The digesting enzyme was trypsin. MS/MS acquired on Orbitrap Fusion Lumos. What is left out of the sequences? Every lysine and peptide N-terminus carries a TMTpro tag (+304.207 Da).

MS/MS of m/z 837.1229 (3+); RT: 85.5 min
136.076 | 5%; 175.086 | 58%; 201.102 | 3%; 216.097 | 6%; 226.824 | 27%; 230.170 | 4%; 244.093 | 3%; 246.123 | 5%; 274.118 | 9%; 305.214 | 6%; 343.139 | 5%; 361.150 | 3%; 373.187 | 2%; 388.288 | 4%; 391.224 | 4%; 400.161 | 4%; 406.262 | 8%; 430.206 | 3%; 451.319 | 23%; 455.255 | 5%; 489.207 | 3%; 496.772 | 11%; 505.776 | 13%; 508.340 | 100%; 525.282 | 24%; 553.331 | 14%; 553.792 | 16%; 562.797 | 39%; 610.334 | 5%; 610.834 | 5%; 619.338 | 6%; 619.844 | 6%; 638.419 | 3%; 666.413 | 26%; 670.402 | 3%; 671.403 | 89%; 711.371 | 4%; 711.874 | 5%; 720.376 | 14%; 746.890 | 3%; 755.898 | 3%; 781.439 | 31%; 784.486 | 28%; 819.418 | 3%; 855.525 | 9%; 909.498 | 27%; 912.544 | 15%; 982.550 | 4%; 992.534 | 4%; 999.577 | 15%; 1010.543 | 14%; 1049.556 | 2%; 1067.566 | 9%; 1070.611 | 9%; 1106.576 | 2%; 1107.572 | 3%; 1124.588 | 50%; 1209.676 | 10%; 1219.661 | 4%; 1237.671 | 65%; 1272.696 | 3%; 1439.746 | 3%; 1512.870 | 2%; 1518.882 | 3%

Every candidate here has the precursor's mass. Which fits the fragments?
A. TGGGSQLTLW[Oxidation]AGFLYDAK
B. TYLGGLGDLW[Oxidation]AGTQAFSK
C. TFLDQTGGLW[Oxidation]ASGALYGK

Answer C: TFLDQTGGLW[Oxidation]ASGALYGK. Matched b and y ions stand at 2 for A, 2 for B and 19 for C.

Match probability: 90%
Peak identities:
451.319: y1 +K
508.340: y2 +G
671.403: y3 +Y
784.486: y4 +L
855.525: y5 +A
912.544: y6 +G
999.577: y7 +S
1070.611: y8 +A
1272.696: y9 +W[Oxidation]
406.262: b1 +T
553.331: b2 +F
666.413: b3 +L
781.439: b4 +D
909.498: b5 +Q
1010.543: b6 +T
1067.566: b7 +G
1124.588: b8 +G
1237.671: b9 +L
1439.746: b10 +W[Oxidation]
982.550: y7-NH3
992.534: b6-H2O
1049.556: b7-H2O
1106.576: b8-H2O
1107.572: b8-NH3
1219.661: b9-H2O
638.419: a3
1209.676: a9
216.097: internal TGG
244.093: internal DQ
246.123: internal W[Oxidation]A-CO
274.118: internal W[Oxidation]A
343.139: internal W[Oxidation]AS-H2O
361.150: internal W[Oxidation]AS
373.187: internal GLW[Oxidation]
430.206: internal GGLW[Oxidation]
136.076: imm. Y
305.214: intact tag